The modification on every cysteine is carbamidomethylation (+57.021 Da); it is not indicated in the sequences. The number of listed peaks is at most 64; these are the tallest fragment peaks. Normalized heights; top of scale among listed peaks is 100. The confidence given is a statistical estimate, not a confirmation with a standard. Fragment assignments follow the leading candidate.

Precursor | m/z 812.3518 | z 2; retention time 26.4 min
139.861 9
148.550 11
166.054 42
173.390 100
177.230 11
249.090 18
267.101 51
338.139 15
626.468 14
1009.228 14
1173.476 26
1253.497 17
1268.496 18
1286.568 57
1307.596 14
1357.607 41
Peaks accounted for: y1+ at 166.054; y2+ at 267.101; y3+ at 338.139; b11+ at 1173.476; b12+ at 1286.568; b13+ at 1357.607; y2-H2O+ at 249.090
Possible peptides:
- ATEEFNHDGTALATM[Oxidation] - high
PTMs: oxidation on M15; Elemental formula: C67H102N18O27S; Theoretical neutral mass: 1622.6883 Da; Precursor mass error: +0.5 ppm; Explained intensity: 55%; Bonds covered: 4 of 14; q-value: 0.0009; From protein: LL-diaminopimelate aminotransferase (dapL, A0A0D8FVU1); Termini: one end was not made by the enzyme

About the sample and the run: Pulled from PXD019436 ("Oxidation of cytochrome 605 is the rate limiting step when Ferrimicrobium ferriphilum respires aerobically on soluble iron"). Sample species: Ferrimicrobium acidiphilum DSM 19497. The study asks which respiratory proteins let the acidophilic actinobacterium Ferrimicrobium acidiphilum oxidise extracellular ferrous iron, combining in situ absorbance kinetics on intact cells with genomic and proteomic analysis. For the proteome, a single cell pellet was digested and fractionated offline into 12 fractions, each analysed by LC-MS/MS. Sample conditions: run type: fraction series; strain: DSM 19497; material: cells; fraction: basic reverse phase fraction 03. Digest: trypsin. The instrument was Orbitrap Fusion, and the fragmentation method was HCD.